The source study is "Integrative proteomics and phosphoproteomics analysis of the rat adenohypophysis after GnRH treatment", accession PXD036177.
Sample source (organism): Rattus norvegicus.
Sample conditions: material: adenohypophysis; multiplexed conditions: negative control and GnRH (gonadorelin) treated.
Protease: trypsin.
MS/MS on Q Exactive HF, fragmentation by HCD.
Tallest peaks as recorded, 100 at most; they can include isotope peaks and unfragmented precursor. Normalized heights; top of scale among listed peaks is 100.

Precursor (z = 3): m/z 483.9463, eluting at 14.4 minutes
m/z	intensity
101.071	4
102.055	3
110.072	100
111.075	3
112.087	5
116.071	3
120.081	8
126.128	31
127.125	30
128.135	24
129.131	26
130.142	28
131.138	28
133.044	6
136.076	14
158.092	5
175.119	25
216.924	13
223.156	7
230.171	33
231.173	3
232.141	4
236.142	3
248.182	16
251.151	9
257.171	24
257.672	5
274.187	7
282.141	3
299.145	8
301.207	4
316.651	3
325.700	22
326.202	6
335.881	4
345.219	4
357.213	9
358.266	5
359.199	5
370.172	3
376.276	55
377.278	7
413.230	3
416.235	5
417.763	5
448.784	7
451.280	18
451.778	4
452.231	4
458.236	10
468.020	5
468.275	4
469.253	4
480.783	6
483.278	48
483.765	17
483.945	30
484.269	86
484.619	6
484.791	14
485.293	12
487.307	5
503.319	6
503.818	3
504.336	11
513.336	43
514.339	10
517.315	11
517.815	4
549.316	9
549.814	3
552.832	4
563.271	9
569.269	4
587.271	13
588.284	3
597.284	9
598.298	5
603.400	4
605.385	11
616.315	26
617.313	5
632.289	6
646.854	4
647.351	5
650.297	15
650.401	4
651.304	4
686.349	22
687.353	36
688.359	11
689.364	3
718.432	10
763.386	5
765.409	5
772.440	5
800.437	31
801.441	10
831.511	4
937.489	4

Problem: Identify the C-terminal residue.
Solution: Residue: lysine (K).

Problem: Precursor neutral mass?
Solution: 1448.817 Da. Working: subtract the proton mass 1.00728 from the m/z, then multiply by 3.

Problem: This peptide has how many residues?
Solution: 9 residues long.

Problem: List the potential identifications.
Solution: [TMT6plex]-AEADALHHK[TMT6plex]
Match confidence: 0.99

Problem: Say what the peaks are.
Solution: [(376.276, "y1"), (513.336, "y2"), (257.171, "y2 2+"), (650.401, "y3"), (325.700, "y3 2+"), (417.763, "y5 2+"), (301.207, "b1"), (616.315, "b4"), (687.353, "b5"), (800.437, "b6"), (937.489, "b7"), (469.253, "b7 2+"), (358.266, "y1-H2O"), (598.298, "b4-H2O"), (772.440, "a6"), (483.945, "precursor 3+"), (223.156, "internal LH-CO"), (251.151, "internal LH"), (102.055, "immonium E"), (110.072, "immonium H"), (230.171, "intact tag"), (126.128, "tag reporter"), (127.125, "tag reporter"), (128.135, "tag reporter"), (129.131, "tag reporter"), (130.142, "tag reporter"), (131.138, "tag reporter"), (111.075, "immonium H isotope"), (231.173, "intact tag isotope"), (257.672, "y2 2+ isotope"), (326.202, "y3 2+ isotope"), (377.278, "y1 isotope"), (514.339, "y2 isotope"), (617.313, "b4 isotope"), (688.359, "b5 isotope"), (689.364, "b5 2nd isotope"), (801.441, "b6 isotope")]

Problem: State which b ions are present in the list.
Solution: b1, b4, b5, b6 and b7.

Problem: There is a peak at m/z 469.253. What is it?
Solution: The ion at m/z 469.253 is b7 2+, corresponding to the first 7 residues (AEADALH), charge 2+.